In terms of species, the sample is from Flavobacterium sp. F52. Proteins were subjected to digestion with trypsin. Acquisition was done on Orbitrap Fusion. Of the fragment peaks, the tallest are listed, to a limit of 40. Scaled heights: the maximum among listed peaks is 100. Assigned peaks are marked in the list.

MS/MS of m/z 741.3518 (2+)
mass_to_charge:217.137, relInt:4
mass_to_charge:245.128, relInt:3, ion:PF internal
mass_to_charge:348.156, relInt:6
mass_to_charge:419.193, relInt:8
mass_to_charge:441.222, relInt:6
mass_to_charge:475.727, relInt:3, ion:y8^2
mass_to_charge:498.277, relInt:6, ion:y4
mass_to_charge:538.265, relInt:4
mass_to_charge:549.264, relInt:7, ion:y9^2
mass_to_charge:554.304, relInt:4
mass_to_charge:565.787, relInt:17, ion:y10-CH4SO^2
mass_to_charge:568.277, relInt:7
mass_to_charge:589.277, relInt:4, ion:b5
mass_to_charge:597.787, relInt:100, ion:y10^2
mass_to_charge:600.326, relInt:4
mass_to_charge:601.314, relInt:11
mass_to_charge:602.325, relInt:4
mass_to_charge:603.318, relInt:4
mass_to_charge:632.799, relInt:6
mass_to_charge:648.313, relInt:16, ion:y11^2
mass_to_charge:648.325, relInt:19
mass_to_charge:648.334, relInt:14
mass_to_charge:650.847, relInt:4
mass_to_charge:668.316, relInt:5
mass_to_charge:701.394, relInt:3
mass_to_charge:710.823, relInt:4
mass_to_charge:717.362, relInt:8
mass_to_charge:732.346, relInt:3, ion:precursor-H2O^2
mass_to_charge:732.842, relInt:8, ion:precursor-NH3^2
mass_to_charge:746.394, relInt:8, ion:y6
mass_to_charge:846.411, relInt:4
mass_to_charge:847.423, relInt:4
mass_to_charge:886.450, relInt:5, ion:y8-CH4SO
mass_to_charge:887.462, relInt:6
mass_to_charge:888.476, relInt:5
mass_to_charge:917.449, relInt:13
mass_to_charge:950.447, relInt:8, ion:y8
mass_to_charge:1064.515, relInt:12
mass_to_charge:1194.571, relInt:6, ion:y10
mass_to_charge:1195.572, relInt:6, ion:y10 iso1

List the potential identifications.
WTPFGM(ox)FTSHVR
Match confidence: 99%

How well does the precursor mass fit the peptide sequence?
The theoretical value, m/z 741.3534, yields a relative error of -2.1 ppm.

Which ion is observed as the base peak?
The peak at m/z 597.787 is y10^2: the last 10 residues (PFGMFTSHVR), charge 2+.